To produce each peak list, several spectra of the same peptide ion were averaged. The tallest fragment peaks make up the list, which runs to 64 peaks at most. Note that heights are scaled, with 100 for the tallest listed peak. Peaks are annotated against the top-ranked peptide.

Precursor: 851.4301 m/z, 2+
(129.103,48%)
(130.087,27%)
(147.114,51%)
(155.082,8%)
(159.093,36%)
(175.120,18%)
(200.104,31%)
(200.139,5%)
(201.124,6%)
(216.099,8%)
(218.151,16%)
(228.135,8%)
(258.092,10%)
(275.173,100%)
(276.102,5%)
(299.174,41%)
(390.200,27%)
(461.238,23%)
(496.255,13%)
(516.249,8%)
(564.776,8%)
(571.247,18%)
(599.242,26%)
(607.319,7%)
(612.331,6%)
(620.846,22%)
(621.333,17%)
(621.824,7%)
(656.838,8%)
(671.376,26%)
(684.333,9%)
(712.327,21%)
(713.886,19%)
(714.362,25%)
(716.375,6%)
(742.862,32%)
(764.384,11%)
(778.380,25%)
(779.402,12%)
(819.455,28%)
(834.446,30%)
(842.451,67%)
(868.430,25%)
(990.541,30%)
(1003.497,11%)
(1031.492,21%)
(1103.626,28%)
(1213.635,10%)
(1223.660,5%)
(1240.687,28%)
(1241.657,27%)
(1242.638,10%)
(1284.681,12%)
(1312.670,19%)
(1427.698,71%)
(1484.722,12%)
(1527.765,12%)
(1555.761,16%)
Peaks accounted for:
129.103 y1-H2O+
130.087 y1-NH3+
147.114 y1+
159.093 Imm-W
200.139 y2-H2O+
201.124 y2-NH3+
218.151 y2+
258.092 b3-H2O+
275.173 y3+
276.102 b3+
390.200 y4+
461.238 y5+
516.249 b8++
564.776 b9++
571.247 a5+
599.242 b5+
620.846 y11++
656.838 b11++
671.376 y7+
684.333 a6+
712.327 b6+
713.886 y12++
742.862 b13++
778.380 b14++
779.402 y13++
834.446 y8+
868.430 b7+
990.541 y9+
1003.497 a8+
1031.492 b8+
1103.626 y10+
1240.687 y11+
1284.681 a11+
1312.670 b11+
1427.698 b12+
1484.722 b13+
1527.765 a14+
1555.761 b14+
Likeliest peptide: GSMWHIRYPLADGAK, very high, 99%
Formula: C77H116N22O20S
Protein match: Valine--tRNA ligase (valS, P07118)
Protein's organism: Escherichia coli

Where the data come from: Taxonomy: Escherichia coli. Fragmentation was done with HCD.